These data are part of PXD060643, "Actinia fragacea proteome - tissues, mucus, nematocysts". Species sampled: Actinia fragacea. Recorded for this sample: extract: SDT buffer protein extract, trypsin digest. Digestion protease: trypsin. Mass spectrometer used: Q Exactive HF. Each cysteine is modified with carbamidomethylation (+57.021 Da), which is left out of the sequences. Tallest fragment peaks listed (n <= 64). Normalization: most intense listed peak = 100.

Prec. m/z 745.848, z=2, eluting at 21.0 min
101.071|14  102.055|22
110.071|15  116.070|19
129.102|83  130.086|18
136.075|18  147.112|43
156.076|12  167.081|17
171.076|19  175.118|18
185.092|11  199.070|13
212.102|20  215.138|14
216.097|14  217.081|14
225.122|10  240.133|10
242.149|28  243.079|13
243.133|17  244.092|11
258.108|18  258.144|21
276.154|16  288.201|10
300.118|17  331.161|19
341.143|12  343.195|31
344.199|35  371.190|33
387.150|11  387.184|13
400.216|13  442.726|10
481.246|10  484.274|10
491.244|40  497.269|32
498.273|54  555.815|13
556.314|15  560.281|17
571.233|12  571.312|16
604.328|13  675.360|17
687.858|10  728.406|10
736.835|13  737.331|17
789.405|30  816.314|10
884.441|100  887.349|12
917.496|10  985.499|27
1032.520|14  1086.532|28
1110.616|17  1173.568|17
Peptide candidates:
1) (pyro)-QMESDKNAISQEK (90%)
Mods: cyclisation to pyroglutamate on the N-terminus
Cleavages seen: 10 of 12
From protein: Rootletin-like isoform X1 (LOC116290534, A0A6P8HCS5)
Residues: 807-819
Stretches of unproven order: Q1-M2, S10-Q11
Peak assignments: 129.10 y1-H2O+, 147.11 y1+, 491.24 y4+, 789.41 y7+, 102.06 imm E, 258.14 y2-H2O+, 331.16 int SDK, 130.09 y1-NH3+, 675.36 y6+, 737.33 parent-NH3++, 560.28 y10++, 276.15 y2+, 101.07 imm Q, 1032.52 y9+, 387.18 y3-NH3+, 604.33 y5+, 400.22 int AISQ, 736.84 parent-H2O++, 243.08 b2+, 887.35 b8+, 917.50 y8+, 816.31 b7+